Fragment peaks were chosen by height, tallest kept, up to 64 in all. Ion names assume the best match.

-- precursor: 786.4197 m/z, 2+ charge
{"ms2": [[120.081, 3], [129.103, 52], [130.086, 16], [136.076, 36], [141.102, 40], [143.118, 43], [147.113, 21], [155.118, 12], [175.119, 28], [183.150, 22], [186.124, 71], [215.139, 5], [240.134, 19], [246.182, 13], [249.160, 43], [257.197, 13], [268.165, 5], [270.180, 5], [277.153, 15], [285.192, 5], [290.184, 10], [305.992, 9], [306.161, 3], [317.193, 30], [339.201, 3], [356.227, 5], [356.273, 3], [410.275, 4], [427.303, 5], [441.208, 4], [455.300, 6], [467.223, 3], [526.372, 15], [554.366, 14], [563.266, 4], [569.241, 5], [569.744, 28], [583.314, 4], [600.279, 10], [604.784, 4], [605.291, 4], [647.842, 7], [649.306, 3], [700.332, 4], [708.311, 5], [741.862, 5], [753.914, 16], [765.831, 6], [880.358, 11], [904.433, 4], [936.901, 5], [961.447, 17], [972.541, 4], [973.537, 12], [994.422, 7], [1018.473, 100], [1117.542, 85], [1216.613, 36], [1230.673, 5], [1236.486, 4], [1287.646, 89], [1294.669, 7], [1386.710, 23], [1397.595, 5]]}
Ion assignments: 175.119 y1 +R | 317.193 y3 +AA | 563.266 y5 +MD | 904.433 y9 | 961.447 y10 +G | 1018.473 y11 +G | 1117.542 y12 +V | 1216.613 y13 +V | 1287.646 y14 +A | 1386.710 y15 +V | 285.192 b2 +K[Carbamidomethyl]V | 356.227 b3 +A | 455.300 b4 +V | 554.366 b5 +V | 268.165 b2-NH3 | 339.201 b3-NH3 | 257.197 a2 | 427.303 a4 | 526.372 a5 | 270.180 int. VAV
Matches:
#1 K[Carbamidomethyl]VAVVGGGNVAMDAAR 80%
#2 [Carbamidomethyl]-KVAVVGGGNVAMDAAR 5%
Same sequence; the site is what is uncertain.
From protein: Glutamate synthase (aspB1, Q18C58)
Location: 282-297

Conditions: The sample analysed here came from Clostridioides difficile 630. Sample details: strain: 630; material: spores; extract: total spore proteins, urea 8 M. The digesting enzyme was trypsin. The spectra come from Q Exactive HF, and fragmentation was by HCD.